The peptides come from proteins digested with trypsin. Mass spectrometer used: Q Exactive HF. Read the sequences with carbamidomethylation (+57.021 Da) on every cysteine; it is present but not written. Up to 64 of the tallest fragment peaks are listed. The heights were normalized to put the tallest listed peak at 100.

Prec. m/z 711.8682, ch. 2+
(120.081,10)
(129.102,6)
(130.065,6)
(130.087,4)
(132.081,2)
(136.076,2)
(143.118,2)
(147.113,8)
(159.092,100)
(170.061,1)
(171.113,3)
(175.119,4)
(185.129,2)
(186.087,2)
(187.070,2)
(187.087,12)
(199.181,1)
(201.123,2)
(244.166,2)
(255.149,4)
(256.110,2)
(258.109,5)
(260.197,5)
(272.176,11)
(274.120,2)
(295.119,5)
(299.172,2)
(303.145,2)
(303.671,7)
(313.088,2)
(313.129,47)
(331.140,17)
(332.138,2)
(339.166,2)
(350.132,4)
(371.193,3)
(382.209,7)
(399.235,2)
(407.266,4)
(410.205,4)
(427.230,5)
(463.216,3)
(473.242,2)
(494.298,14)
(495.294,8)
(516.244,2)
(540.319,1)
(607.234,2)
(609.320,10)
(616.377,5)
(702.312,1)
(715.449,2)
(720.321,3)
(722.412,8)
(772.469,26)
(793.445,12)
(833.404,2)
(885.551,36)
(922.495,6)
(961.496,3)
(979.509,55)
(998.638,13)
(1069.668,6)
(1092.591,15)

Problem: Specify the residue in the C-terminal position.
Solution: The residue is lysine (K).

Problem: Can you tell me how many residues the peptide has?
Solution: 13 residues.

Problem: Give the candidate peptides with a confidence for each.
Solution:
#1 GSWIGEAIDSFLK - 0.99

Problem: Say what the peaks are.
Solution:
y(1): 147.11
y(2): 260.20
y(3): 407.27
y(4): 494.30
y(5): 609.32
y(6): 722.41
y(7): 793.45
y(8): 922.50
y(9): 979.51
y(10): 1092.59
b(3): 331.14
y(1)-H2O: 129.10
y(1)-NH3: 130.09
y(9)-H2O: 961.50
b(3)-H2O: 313.13
a(3): 303.15
internal IG-CO: 143.12
internal IG: 171.11
internal AI: 185.13
internal GE: 187.07
internal SW-H2O: 256.11
internal GEA: 258.11
internal SW: 274.12
internal DSF: 350.13
internal IGEA: 371.19
internal IDSF: 463.22
imm. F: 120.08
imm. W: 159.09

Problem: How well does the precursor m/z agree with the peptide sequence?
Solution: The deviation from the calculated m/z of 711.8668 is +1.9 ppm.

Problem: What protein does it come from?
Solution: Glucosyltransferase (rgpE, Q840X0), residues 14 to 26 (other genes whose proteins hold it: 2).

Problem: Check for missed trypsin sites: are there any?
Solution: Zero missed sites.